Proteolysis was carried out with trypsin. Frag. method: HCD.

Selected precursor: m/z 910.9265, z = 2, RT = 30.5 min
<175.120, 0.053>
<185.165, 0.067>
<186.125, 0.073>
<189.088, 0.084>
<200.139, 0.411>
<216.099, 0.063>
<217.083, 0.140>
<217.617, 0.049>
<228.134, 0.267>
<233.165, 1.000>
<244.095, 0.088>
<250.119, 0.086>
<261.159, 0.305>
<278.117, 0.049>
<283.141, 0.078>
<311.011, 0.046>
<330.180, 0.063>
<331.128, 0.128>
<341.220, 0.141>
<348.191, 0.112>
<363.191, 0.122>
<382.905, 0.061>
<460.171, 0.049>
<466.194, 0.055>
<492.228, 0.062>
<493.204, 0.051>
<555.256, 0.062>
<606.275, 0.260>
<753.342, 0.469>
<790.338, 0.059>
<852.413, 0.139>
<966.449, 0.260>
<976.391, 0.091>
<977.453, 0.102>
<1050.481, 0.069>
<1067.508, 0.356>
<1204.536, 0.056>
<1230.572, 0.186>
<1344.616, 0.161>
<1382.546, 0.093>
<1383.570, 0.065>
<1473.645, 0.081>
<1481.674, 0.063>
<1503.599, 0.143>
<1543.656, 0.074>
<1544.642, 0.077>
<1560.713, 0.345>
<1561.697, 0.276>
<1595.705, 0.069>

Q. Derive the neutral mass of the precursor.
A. Multiplying (m/z − 1.00728) by 2 gives a neutral mass of 1819.838 Da.

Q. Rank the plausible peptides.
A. FISENYTNVFNETDK 0.99

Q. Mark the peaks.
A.
189.088: internal SE-CO
216.099: internal TN
217.083: internal SE
233.165: a2
244.095: internal EN
250.119: internal NY-CO
261.159: b2
278.117: internal NY
330.180: b3-H2O
331.128: internal SEN
348.191: b3
363.191: y3
460.171: internal NETD
492.228: y4
493.204: internal NYTN
606.275: y5
753.342: y6
852.413: y7
966.449: y8
1050.481: b9-H2O
1067.508: y9
1230.572: y10
1344.616: y11
1473.645: y12
1543.656: y13-NH3

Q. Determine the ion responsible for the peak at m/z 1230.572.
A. It is y10 at m/z 1230.572: the last 10 residues (YTNVFNETDK), charge 1+.

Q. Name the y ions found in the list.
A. y3, y4, y5, y6, y7, y8, y9, y10, y11 and y12.